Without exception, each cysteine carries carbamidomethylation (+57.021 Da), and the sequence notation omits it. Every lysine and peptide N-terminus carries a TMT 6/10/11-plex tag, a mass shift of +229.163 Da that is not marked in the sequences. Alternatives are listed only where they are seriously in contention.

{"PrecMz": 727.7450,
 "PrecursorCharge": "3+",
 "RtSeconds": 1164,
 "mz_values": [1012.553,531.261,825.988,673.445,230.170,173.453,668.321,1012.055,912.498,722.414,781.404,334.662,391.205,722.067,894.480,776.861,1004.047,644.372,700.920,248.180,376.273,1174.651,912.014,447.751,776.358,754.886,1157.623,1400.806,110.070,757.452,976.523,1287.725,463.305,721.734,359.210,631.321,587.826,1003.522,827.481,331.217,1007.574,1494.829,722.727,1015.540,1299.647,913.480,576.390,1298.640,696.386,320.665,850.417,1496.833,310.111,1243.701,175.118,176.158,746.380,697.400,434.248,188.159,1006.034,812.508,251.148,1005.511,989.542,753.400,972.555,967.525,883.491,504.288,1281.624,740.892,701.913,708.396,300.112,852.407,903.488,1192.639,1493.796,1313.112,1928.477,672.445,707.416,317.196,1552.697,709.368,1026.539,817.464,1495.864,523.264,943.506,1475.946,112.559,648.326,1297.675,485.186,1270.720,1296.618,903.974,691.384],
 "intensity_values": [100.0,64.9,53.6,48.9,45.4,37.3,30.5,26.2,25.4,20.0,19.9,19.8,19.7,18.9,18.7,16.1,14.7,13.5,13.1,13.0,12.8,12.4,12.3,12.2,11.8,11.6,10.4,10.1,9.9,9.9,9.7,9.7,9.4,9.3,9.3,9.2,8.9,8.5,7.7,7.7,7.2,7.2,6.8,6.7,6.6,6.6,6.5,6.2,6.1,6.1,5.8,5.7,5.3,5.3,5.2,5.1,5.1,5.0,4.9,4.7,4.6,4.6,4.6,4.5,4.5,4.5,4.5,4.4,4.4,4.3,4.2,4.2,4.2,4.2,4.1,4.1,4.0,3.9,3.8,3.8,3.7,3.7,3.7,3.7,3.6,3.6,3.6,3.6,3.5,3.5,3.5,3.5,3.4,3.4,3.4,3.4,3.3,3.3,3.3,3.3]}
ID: EGDHIIIGQCRPLSK
Confidence: 0.65
Not ruled out: EGDHLIIGQCRPLSK [0.35]
I/L variants: identical fragment masses.
Annotated peaks (top candidate): y1 376.273; y2 463.305; y3 576.390; y4 673.445; y8 1174.651; y8^2 587.826; y9 1287.725; y9^2 644.372; y10 1400.806; y10^2 700.920; y11^2 757.452; y12^2 825.988; y13^2 883.491; y14^2 912.014; b1 359.210; b3 531.261; b4 668.321; b4^2 334.662; b5 781.404; b5^2 391.205; b6 894.480; b6^2 447.751; b7 1007.574; b7^2 504.288; b9 1192.639; b11^2 754.886; b14^2 903.488; y5-17 812.508; y6-17 972.555; y8-17 1157.623; y9-17 1270.720; y12-17^2 817.464; b7-18 989.542; b11-17^2 746.380; a1 331.217; prec-18^3 721.734; prec-17^3 722.067; int. HI 251.148; int. GDH 310.111; Imm-H 110.070; cleaved tag 230.170

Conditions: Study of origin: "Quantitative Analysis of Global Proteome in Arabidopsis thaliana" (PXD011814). The sample was prepared from Arabidopsis thaliana. Sample details: material: seedling. The peptides result from digestion with trypsin. These are HCD spectra acquired on Q Exactive.